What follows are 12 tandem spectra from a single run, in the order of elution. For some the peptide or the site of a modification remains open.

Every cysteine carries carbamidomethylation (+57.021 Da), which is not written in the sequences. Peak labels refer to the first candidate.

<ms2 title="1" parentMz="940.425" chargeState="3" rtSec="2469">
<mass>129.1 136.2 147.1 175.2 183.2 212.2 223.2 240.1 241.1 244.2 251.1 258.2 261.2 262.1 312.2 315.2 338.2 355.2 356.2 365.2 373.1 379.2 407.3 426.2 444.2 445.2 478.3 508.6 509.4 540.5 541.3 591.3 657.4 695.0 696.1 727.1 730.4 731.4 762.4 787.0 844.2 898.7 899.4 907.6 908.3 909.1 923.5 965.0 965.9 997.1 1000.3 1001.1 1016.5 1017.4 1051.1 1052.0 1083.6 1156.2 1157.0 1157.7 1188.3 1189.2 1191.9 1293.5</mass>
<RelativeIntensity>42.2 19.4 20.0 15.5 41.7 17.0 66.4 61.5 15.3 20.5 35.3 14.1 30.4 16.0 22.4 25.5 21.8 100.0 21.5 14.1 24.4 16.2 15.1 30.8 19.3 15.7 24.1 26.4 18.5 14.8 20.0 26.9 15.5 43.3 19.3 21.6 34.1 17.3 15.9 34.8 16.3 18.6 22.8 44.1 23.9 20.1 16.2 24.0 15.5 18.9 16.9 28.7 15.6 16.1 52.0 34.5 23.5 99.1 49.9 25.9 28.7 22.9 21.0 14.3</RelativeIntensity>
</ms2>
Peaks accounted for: 175.2: y1 +R; 379.2: y3 +GM[+15.9949]; 727.1: y12^2; 762.4: y13^2 +A; 997.1: y17^2; 1188.3: y21^2; 258.2: b2 +EQ; 373.1: b3 +D; 444.2: b4 +A; 541.3: b5 +P; 898.7: b17^2; 1156.2: b21^2; 240.1: b2-H2O; 355.2: b3-H2O; 426.2: b4-H2O; 923.5: b9-H2O; 356.2: b3-H2O 13C
Ranking:
  EQDAPITADQLLAPCDGERTEEGM[+15.9949]R isolated at M+1 - 85%
  EQDAPITADQ[+0.9840]LLAPCDGERTEEGM[+15.9949]R - 5%
Either deamidation, or the instrument picked a heavier isotope.

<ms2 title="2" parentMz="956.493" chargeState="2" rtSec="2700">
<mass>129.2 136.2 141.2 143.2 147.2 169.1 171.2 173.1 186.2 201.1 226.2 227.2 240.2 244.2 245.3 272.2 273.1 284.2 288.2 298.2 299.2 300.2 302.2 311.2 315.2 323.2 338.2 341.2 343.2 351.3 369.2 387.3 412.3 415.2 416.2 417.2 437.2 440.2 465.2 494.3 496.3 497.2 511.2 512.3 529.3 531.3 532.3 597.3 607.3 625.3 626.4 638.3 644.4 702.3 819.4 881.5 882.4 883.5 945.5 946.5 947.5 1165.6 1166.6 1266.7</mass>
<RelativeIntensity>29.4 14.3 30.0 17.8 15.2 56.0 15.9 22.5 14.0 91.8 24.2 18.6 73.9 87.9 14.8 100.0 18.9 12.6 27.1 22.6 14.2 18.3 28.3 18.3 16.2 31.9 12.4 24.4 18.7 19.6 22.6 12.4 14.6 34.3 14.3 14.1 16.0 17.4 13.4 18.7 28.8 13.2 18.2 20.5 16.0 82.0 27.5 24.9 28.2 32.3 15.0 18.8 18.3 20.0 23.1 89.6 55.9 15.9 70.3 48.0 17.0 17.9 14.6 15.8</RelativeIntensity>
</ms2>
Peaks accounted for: 147.2: y1 +K; 531.3: y4 +PW[+3.9949]P; 644.4: y5 +L; 945.5: y8 +PGM[+15.9949]; 201.1: b2 +AE; 272.2: b3 +A; 343.2: b4 +A; 440.2: b5 +P; 511.2: b6 +A; 129.2: y1-H2O; 226.2: y2-H2O; 173.1: a2; 315.2: a4; 412.3: a5; 244.2: y2 or a3; 532.3: y4 13C; 946.5: y8 13C
Ranking:
  AEAAPAATGGGIPGM[+15.9949]LPW[+3.9949]PK - 90%

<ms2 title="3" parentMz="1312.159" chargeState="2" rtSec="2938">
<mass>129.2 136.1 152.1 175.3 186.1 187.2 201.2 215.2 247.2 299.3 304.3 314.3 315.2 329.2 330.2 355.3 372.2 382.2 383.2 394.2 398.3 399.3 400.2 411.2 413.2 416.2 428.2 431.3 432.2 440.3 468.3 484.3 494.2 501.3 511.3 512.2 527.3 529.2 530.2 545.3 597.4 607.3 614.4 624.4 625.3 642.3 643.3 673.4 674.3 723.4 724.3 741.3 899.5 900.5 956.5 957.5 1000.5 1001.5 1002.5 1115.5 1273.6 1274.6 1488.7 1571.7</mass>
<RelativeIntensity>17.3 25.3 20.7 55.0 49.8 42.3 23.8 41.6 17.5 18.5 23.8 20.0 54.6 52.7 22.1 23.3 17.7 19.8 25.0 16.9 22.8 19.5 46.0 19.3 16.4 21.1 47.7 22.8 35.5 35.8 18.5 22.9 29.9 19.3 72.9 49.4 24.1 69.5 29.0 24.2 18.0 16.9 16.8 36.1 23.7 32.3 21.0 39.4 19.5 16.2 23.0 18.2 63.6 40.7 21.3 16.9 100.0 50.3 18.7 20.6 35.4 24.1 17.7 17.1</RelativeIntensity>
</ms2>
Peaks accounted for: 175.3: y1 +R; 304.3: y2 +E; 432.2: y3 +K; 545.3: y4 +L; 673.4: y5 +Q; 899.5: y7 +PE; 1000.5: y8 +T; 1115.5: y9 +D; 1273.6: y11 +GT; 1488.7: y13 +SQ; 215.2: b2 +TL; 329.2: b3 +N; 400.2: b4 +A; 529.2: b5 +E; 642.3: b6 +I; 741.3: b7 +V; 527.3: y4-H2O; 382.2: b4-H2O; 383.2: b4-NH3; 511.3: b5-H2O; 624.4: b6-H2O; 723.4: b7-H2O; 724.3: b7-NH3; 372.2: a4; 501.3: a5; 614.4: a6; 530.2: b5 13C; 674.3: y5 13C; 900.5: y7 13C; 1001.5: y8 13C; 1274.6: y11 13C
Ranking:
  TLNAEIVFVM[+15.9949]SQGTDTPEQLKER isolated at M+1 - 99%

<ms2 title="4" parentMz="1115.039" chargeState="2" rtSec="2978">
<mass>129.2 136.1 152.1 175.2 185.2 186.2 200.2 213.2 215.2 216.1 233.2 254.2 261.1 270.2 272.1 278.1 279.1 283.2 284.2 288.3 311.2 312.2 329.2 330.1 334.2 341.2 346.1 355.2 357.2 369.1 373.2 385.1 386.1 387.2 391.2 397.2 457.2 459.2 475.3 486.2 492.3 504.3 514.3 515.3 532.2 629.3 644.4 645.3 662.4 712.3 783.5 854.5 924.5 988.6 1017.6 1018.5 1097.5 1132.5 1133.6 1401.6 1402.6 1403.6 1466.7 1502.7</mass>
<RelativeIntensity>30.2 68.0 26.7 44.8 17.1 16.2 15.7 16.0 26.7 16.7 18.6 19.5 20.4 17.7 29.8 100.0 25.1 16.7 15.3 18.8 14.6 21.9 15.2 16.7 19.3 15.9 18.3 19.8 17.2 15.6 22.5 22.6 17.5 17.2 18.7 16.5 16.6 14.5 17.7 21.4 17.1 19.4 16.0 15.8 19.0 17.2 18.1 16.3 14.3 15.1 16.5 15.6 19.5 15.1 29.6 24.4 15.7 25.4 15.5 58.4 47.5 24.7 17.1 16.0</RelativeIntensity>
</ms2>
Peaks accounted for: 175.2: y1 +R; 288.3: y2 +L; 629.3: y5 +NQV; 278.1: b2 +YN; 391.2: b3 +I; 492.3: b4 +T; 662.4: b6 +GI; 270.2: y2-H2O; 261.1: b2-NH3; 373.2: b3-H2O; 475.3: b4-NH3; 532.2: b5-NH3; 644.4: b6-H2O
Ranking:
  YNITGITPGDDYAAM[+15.9949]NQVLR isolated at M+1 - 85%

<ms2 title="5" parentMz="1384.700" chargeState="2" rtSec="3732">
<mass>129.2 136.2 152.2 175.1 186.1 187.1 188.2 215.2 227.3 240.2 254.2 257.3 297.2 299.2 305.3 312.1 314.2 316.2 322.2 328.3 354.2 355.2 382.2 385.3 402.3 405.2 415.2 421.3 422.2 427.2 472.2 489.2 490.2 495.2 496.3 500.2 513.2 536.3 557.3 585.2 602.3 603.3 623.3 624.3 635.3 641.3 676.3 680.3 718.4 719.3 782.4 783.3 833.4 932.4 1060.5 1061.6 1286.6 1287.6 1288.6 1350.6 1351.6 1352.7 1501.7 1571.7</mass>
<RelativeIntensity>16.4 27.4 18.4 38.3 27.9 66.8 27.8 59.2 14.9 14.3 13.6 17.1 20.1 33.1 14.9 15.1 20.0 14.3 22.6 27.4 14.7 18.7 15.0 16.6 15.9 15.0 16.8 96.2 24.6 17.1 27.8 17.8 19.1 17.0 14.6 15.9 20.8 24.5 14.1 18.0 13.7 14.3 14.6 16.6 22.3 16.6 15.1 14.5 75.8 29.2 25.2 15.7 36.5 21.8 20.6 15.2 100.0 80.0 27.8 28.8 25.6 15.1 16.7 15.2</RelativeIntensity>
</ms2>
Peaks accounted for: 175.1: y1 +R; 322.2: y2 +F; 421.3: y3 +V; 536.3: y4 +D; 635.3: y5 +V; 782.4: y6 +M[+15.9949]; 1350.6: y11; 215.2: b2 +TL; 328.3: b3 +L; 385.3: b4 +G; 513.2: b5 +Q; 641.3: b6 +Q; 495.2: b5-H2O; 623.3: b6-H2O; 624.3: b6-NH3; 680.3: b7-H2O; 187.1: a2; 833.4: a8; 136.2: immonium Y; 422.2: y3 13C; 783.3: y6 13C; 1351.6: y11 13C
Ranking:
  TLLGQQGYGTLADVPEKVDM[+15.9949]VDVFR isolated at M+1 - 99%

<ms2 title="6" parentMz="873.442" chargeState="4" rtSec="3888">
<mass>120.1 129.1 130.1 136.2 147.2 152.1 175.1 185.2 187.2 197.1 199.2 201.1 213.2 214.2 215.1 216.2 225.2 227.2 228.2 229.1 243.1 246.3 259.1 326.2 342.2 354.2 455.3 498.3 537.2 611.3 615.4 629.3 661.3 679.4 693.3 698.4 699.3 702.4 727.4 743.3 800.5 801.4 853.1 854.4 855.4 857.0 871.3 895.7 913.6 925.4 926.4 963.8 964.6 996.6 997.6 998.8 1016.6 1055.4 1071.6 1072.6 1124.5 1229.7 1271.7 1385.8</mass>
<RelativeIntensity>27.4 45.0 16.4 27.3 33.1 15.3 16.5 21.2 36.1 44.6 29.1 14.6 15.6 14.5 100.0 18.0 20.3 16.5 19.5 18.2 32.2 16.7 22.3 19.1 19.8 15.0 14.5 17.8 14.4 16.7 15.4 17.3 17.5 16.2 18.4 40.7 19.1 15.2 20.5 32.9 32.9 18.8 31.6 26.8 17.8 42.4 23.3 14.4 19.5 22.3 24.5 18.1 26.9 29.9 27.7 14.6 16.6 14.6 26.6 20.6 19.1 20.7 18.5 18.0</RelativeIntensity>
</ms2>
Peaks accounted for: 147.2: y1 +K; 246.3: y2 +V; 698.4: y6; 854.4: y7 +R; 925.4: y8 +A; 996.6: y9 +A; 1124.5: y10 +Q; 1271.7: y11 +F; 1385.8: y12 +N; 693.3: y12^2; 800.5: y14^2 +DV; 857.0: y15^2 +L; 913.6: y16^2 +L; 243.1: b2 +EL; 129.1: y1-H2O; 354.2: b3-H2O; 215.1: a2; 120.1: immonium F; 136.2: immonium Y; 699.3: y6 13C; 855.4: y7 13C
Ranking:
  ELEETIRPYDM[+15.9949]GITLLDVNFQAARPPEEVK isolated at M+1 - 60%
  ELEETIR[+0.9840]PYDM[+15.9949]GITLLDVNFQAARPPEEVK - 15%

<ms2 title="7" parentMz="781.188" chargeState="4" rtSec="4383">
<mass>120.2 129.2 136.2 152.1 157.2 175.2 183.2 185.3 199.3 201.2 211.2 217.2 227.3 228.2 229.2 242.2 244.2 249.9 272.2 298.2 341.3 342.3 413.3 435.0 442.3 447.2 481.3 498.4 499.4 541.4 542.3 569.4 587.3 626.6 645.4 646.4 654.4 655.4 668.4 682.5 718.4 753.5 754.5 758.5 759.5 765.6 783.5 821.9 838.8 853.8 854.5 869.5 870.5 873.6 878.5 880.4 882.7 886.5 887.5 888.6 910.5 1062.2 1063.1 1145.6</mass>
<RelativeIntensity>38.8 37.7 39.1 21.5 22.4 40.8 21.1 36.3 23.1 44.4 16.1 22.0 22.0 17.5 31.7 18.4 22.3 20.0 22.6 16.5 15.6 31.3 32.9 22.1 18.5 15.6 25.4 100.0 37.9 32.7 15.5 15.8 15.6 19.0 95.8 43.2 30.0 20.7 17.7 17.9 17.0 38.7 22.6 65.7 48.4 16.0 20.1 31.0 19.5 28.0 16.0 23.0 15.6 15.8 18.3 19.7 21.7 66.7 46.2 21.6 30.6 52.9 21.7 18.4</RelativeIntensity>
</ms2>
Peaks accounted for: 175.2: y1 +R; 201.2: y3^2 +LL; 498.4: y4 +P; 249.9: y4^2; 645.4: y5 +F; 758.5: y6 +L; 886.5: y7 +Q; 185.3: b2 +AL; 541.4: b5 +DKL; 654.4: b6 +I; 753.5: b7 +V; 718.4: b14^2; 882.7: b17^2 +ELS; 1062.2: b20^2 +EDD; 481.3: y4-NH3; 869.5: y7-NH3; 272.2: a3; 120.2: immonium F; 499.4: y4 13C; 542.3: b5 13C; 646.4: y5 13C; 754.5: b7 13C; 870.5: y7-NH3 13C; 887.5: y7 13C
Ranking:
  ALDKLIVKPNAVN[+0.9840]GELSEDDIQLFPLLR - 70%
  ALDKLIVKPN[+0.9840]AVNGELSEDDIQLFPLLR - 15%
  ALDKLIVKPNAVNGELSEDDIQLFPLLR isolated at M+1 - 10%

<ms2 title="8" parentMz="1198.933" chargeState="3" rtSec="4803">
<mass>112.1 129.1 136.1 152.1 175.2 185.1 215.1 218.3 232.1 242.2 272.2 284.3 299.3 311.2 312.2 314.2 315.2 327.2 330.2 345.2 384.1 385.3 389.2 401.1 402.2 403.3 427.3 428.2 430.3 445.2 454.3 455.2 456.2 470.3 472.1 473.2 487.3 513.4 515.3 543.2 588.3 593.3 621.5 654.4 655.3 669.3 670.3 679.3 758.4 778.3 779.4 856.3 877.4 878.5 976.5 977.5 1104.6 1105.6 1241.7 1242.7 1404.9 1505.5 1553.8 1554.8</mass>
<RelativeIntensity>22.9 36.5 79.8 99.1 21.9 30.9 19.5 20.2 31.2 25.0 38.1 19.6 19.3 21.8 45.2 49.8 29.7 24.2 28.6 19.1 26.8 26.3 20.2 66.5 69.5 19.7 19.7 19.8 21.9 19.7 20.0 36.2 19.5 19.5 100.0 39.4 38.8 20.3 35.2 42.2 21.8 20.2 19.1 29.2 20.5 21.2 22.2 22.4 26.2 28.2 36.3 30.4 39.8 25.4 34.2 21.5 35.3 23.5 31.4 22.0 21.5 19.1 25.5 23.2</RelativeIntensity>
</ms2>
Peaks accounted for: 175.2: y1 +R; 152.1: y3^2 +GA; 445.2: y5 +AA; 679.3: y7 +AY; 778.3: y8 +V; 877.4: y9 +V; 976.5: y10 +V; 1104.6: y11 +Q; 1241.7: y12 +H; 621.5: y12^2; 1505.5: y28^2; 402.2: b4; 427.3: y5-H2O; 428.2: y5-NH3; 384.1: b4-H2O; 455.2: b5-H2O; 669.3: b7-H2O; 670.3: b7-NH3; 758.4: a8; 136.1: immonium Y; 403.3: b4 13C; 878.5: y9 13C; 977.5: y10 13C; 1105.6: y11 13C; 1242.7: y12 13C
Ranking:
  DAQSALTVSETTFGRDFN[+0.9840]EALVHQVVVAYAAGAR - 45%
  DAQSALTVSETTFGRDFNEALVHQVVVAYAAGAR isolated at M+1 - 20%
  DAQSALTVSETTFGR[+0.9840]DFNEALVHQVVVAYAAGAR - 10%
  DAQSALTVSETTFGRDFNEALVHQ[+0.9840]VVVAYAAGAR - 10%

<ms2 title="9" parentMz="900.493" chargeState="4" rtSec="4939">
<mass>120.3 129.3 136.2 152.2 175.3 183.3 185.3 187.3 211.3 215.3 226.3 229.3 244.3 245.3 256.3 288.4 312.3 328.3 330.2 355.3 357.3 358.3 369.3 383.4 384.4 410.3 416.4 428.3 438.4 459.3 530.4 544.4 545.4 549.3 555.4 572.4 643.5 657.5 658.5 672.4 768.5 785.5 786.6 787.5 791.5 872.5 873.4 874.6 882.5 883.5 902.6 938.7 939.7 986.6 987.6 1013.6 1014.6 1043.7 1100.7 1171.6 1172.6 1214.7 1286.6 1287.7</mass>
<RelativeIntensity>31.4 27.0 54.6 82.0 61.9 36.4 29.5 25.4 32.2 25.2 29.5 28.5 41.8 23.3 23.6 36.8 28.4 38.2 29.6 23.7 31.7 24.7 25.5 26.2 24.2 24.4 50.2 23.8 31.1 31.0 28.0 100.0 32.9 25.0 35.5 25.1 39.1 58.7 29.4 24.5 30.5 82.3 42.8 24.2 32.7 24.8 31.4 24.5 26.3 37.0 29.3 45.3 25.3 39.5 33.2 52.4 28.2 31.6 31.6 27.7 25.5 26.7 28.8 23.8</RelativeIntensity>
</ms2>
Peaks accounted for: 175.3: y1 +R; 288.4: y2 +L; 416.4: y3 +Q; 544.4: y4 +Q; 657.5: y5 +L; 785.5: y6 +Q; 1013.6: y8 +LD; 1171.6: y10 +GT; 1286.6: y11 +D; 211.3: b2 +LP; 459.3: b4 +FT; 572.4: b5 +L; 643.5: b6 +A; 986.6: b9 +TNQ; 1214.7: b11 +VE; 1100.7: b20^2; 882.5: y7-H2O; 183.3: a2; 330.2: a3; 120.3: immonium F; 545.4: y4 13C; 658.5: y5 13C; 786.6: y6 13C; 1014.6: y8 13C; 1172.6: y10 13C; 1287.7: y11 13C
Ranking:
  LPFTLATNQVEISPVHQ[+0.9840]PLLLDGTLDQLQQLR - 35%
  LPFTLATNQVEISPVHQPLLLDGTLDQLQQLR isolated at M+1 - 25%
  LPFTLATN[+0.9840]QVEISPVHQPLLLDGTLDQLQQLR - 20%
  LPFTLATNQ[+0.9840]VEISPVHQPLLLDGTLDQLQQLR - 10%

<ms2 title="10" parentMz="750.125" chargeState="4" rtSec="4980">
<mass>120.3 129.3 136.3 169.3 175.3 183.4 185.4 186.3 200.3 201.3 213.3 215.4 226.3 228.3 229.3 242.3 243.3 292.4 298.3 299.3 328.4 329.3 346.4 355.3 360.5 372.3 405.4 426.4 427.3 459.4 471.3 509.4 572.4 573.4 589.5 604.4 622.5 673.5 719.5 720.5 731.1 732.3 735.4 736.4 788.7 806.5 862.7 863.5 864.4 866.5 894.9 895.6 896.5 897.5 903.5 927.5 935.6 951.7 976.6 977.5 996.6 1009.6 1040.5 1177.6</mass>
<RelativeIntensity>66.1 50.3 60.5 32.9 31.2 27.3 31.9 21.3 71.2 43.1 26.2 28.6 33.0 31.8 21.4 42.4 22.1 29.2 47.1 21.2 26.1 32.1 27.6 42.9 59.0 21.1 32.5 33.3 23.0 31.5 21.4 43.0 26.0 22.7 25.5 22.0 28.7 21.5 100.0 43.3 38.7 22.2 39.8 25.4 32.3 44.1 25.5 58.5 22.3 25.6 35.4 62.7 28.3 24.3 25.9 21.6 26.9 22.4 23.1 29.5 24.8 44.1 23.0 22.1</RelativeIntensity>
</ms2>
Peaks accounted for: 175.3: y1 +R; 927.5: y7; 1040.5: y8 +I; 1177.6: y9 +H; 589.5: y9^2; 731.1: y12^2 +GLL; 788.7: y13^2 +D; 866.5: y15^2 +GV; 894.9: y16^2 +G; 951.7: y17^2 +L; 228.3: b2 +NL; 329.3: b3 +T; 735.4: b7; 120.3: immonium F; 136.3: immonium Y
Ranking:
  NLTDYGAFVDLGGVDGLLHITDM[+15.9949]AW[+3.9949]KR - 35%

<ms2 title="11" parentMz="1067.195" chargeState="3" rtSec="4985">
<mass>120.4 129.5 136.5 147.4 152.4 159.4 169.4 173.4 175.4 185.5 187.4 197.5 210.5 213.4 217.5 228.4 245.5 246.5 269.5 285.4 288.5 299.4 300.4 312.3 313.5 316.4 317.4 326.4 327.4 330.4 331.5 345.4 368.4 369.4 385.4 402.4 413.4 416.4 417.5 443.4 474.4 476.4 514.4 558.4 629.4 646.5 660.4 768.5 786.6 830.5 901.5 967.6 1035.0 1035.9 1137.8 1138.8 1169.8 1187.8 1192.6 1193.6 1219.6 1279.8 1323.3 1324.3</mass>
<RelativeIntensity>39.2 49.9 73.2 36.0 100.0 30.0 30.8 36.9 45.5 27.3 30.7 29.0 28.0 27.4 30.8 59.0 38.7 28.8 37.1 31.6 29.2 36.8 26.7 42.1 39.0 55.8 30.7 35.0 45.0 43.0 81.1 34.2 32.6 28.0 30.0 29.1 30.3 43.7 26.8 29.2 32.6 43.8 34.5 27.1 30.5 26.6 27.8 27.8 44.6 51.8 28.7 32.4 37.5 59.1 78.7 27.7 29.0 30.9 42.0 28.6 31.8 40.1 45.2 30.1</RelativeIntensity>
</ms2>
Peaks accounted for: 147.4: y1 +K; 331.5: y3 +AL; 402.4: y4 +A; 830.5: y9; 967.6: y10 +H; 1192.6: y13 +GPA; 159.4: b4^2; 646.5: b8; 443.4: b6-H2O; 120.4: immonium F; 1193.6: y13 13C
Ranking:
  TAGSSGANPFACIAAGIASLW[+3.9949]GPAHGGANEAALK - 30%

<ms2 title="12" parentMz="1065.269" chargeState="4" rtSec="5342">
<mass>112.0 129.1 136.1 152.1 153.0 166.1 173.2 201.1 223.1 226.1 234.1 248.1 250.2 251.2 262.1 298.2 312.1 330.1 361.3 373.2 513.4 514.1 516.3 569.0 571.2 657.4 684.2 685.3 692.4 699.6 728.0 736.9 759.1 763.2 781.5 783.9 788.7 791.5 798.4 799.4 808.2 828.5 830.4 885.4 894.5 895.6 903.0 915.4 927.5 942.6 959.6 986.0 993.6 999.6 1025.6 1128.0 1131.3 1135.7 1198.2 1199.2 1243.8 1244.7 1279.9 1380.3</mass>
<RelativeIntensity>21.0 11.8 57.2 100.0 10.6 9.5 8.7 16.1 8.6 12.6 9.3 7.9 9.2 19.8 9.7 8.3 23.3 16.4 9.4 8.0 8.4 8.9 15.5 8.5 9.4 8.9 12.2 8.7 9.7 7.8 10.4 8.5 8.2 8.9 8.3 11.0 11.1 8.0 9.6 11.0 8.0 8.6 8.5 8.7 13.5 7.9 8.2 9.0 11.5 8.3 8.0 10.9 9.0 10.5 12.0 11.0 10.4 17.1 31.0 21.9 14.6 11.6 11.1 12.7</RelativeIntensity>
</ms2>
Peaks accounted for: 959.6: y8; 1198.2: y20^2; 799.4: y20^3; 1279.9: y21^2 +Y; 514.1: b4; 571.2: b5 +G; 684.2: b6 +I; 798.4: b7 +N; 1025.6: b9 +QV; 513.4: b9^2; 657.4: b11^2 +QC; 781.5: b7-NH3; 1128.0: b20-H2O^2; 129.1: a1; 136.1: immonium Y
Ranking:
  RIEDGINQVQCSVAEYPEAITYLLEQYDRVEAEEAR isolated at M+1 - 80%
  RIEDGINQVQCSVAEYPEAITYLLEQ[+0.9840]YDRVEAEEAR - 5%
Either deamidation, or the instrument picked a heavier isotope.

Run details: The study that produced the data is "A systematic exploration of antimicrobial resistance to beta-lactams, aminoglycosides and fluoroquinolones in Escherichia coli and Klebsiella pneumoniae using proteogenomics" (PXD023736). Species sampled: Escherichia coli. Sample details: material: cell pellet; medium: Mueller-Hinton II broth; time: overnight culture. Proteins were subjected to digestion with trypsin. Peptides were fragmented with HCD and the spectra were recorded on Orbitrap Fusion Lumos. MS2 resolution: low (0.5 m/z tolerance).